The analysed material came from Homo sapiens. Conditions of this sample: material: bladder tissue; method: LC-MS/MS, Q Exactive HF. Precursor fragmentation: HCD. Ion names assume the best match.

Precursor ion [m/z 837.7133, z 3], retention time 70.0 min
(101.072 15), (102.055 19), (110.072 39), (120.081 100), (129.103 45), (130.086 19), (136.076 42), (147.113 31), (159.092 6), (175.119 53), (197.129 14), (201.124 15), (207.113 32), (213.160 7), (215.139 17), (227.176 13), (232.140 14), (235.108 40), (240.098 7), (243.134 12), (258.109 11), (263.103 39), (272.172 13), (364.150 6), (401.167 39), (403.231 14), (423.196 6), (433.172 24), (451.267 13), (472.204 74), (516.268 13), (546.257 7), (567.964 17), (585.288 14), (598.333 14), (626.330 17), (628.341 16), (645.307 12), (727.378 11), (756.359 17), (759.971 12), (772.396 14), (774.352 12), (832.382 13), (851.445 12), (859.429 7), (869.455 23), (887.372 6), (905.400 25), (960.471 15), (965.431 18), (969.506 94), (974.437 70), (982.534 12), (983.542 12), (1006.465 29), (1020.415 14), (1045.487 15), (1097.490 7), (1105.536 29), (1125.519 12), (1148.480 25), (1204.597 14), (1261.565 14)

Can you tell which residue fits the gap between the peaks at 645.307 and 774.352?
The gap comes to 129.045. The residue that fits is glutamate (E), residue mass 129.043.

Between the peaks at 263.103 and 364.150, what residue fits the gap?
Subtraction gives 101.047, which matches the residue mass of threonine (T) (101.048).

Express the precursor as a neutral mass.
Result 2510.118 Da; calc: (m/z − 1.00728) × 3.

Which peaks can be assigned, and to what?
  175.119 y1 +R
  232.140 y2 +G
  516.268 y4 +FH
  645.307 y5 +E
  774.352 y6 +E
  905.400 y7 +M
  1020.415 y8 +D
  1148.480 y10 +GA
  1261.565 y11 +L
  974.437 y17(2+)
  263.103 b2 +FD
  364.150 b3 +T
  965.431 y17-H2O(2+)
  433.172 b4-H2O
  546.257 b5-H2O
  235.108 a2
  201.124 int SL
  423.196 int PTSH
  102.055 imm(E)
  110.072 imm(H)
  120.081 imm(F)
  136.076 imm(Y)

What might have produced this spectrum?
FDTSLPTSHTYLGADMEEFHGR, 99%

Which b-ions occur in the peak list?
b2 and b3.